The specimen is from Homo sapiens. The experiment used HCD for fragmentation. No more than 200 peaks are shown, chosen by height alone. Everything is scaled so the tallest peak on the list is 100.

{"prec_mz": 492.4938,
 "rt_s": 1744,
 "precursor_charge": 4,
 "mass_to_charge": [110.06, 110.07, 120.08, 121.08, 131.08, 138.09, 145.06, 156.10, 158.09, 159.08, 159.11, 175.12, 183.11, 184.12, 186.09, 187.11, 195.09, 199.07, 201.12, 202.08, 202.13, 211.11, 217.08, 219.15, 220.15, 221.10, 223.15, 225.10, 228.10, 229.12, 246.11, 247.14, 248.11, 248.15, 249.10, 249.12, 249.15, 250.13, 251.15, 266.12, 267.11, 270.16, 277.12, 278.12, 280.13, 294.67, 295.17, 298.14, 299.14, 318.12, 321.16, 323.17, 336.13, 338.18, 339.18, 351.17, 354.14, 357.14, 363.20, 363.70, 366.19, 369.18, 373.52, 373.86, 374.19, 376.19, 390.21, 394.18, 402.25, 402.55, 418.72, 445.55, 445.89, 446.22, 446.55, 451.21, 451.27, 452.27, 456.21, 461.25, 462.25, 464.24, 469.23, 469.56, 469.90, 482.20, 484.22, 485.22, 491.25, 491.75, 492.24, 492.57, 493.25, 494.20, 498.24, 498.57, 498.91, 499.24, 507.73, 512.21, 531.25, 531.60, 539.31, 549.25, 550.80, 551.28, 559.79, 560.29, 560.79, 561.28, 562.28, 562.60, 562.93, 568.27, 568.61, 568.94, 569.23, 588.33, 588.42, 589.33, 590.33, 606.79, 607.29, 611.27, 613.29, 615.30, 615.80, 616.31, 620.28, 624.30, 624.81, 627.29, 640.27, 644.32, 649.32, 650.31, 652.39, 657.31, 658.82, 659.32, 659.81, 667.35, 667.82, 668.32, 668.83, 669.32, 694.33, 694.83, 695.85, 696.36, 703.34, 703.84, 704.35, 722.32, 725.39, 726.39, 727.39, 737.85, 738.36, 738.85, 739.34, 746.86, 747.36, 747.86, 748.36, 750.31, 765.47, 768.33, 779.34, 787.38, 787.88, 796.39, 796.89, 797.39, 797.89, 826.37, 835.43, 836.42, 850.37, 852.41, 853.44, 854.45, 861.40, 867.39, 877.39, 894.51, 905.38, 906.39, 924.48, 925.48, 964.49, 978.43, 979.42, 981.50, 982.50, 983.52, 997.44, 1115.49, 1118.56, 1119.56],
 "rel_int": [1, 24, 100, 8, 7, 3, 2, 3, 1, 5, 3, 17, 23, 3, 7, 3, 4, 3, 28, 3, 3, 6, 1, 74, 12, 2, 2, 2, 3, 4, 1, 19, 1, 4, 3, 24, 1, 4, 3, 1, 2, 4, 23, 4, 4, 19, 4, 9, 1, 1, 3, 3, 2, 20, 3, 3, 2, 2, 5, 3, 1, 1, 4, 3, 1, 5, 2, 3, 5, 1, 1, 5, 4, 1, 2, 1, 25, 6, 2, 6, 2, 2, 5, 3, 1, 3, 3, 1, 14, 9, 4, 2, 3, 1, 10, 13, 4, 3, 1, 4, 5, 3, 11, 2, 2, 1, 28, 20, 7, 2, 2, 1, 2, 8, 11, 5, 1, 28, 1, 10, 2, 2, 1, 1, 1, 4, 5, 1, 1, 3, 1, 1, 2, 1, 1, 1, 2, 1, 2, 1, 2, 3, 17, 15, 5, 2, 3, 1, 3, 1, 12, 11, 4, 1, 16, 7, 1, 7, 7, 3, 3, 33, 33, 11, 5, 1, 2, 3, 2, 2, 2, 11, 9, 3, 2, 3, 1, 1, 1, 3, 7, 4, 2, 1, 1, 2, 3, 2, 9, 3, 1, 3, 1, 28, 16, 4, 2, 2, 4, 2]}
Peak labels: 175.12 is y1 +R, 338.18 is y2 +Y, 451.27 is y3 +I, 588.33 is y4 +H, 294.67 is y4++, 725.39 is y5 +H, 363.20 is y5++, 853.44 is y6 +Q, 924.48 is y7 +A, 981.50 is y8 +G, 1118.56 is y9 +H, 559.79 is y9++, 373.52 is y9+++, 624.30 is y10++ +E, 667.82 is y11++ +S, 445.55 is y11+++, 703.34 is y12++ +A, 469.23 is y12+++, 746.86 is y13++ +S, 498.24 is y13+++, 796.39 is y14++ +V, 247.14 is b2 +VF, 376.19 is b3 +E, 562.28 is b5 +VS, 158.09 is y1-NH3, 321.16 is y2-NH3, 836.42 is y6-NH3, 418.72 is y6-NH3++, 615.30 is y10-H2O++, 658.82 is y11-H2O++, 694.33 is y12-H2O++, 737.85 is y13-H2O++, 787.88 is y14-NH3++, 852.41 is y15-NH3++, 219.15 is a2, 131.08 is SA-CO internal, 159.08 is SA internal, 159.11 is VS-CO internal, 187.11 is VS internal, 195.09 is HG internal, 199.07 is SE-H2O internal, 201.12 is EV-CO internal, 211.11 is EV-H2O internal, 217.08 is SE internal, 223.15 is HI-CO internal, 228.10 is SAS-H2O internal, 229.12 is EV internal, 246.11 is SAS internal, 249.10 is EH-H2O internal, 249.12 is FE-CO internal, 251.15 is HI internal, 266.12 is QH internal, 267.11 is EH internal, 277.12 is FE internal, 336.13 is SEH-H2O internal, 354.14 is SEH internal, 394.18 is HGAQ internal, 110.07 is imm. H, 120.08 is imm. F, 121.08 is imm. F isotope, 202.13 is EV-CO internal isotope, 220.15 is a2 isotope, 248.15 is b2 isotope, 249.15 is b2 2nd isotope, 250.13 is FE-CO internal isotope, 278.12 is FE internal isotope, 295.17 is y4++ isotope, 339.18 is y2 isotope, 363.70 is y5++ isotope, 373.86 is y9+++ isotope, 374.19 is y9+++ 2nd isotope, 445.89 is y11+++ isotope, 446.22 is y11+++ 2nd isotope, 452.27 is y3 isotope, 469.56 is y12+++ isotope, 469.90 is y12+++ 2nd isotope, 498.57 is y13+++ isotope, 498.91 is y13+++ 2nd isotope, 499.24 is y13+++ 3rd isotope, 560.29 is y9++ isotope, 560.79 is y9++ 2nd isotope, 561.28 is y9++ 3rd isotope, 589.33 is y4 isotope, 590.33 is y4 2nd isotope, 615.80 is y10-H2O++ isotope, 616.31 is y10-H2O++ 2nd isotope, 624.81 is y10++ isotope, 659.32 is y11-H2O++ isotope, 668.32 is y11++ isotope, 668.83 is y11++ 2nd isotope, 694.83 is y12-H2O++ isotope, 703.84 is y12++ isotope, 704.35 is y12++ 2nd isotope, 726.39 is y5 isotope, 727.39 is y5 2nd isotope, 738.36 is y13-H2O++ isotope, 738.85 is y13-H2O++ 2nd isotope, 747.36 is y13++ isotope, 747.86 is y13++ 2nd isotope, 748.36 is y13++ 3rd isotope, 796.89 is y14++ isotope, 797.39 is y14++ 2nd isotope, 797.89 is y14++ 3rd isotope, 854.45 is y6 isotope, 925.48 is y7 isotope, 982.50 is y8 isotope, 1119.56 is y9 isotope
ID: VFEVSASEHGAQHHIYR (prob. 99%)
Modified residues: none | Bonds covered: 15 of 16 | Species: Homo sapiens | Measured neutral mass: 1965.946 Da | Stretches of unproven order: V1-F2